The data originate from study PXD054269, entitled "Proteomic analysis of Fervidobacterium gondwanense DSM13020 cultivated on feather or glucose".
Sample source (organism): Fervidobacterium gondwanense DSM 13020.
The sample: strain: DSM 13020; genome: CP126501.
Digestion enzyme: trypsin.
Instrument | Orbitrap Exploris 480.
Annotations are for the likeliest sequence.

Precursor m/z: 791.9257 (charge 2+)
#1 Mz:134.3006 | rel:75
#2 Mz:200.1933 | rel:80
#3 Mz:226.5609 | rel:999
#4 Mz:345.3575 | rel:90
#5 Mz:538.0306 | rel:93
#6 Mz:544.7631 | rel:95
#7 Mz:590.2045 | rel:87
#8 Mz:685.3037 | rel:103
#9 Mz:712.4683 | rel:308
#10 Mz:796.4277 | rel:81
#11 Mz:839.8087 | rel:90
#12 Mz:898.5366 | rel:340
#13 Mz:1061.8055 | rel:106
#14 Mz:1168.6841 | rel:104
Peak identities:
898.5366: y9
1168.6841: y12
685.3037: b7
Peptide candidates:
1. LDDAGNVIVNSPAAVK - 60%
2. something else - 40%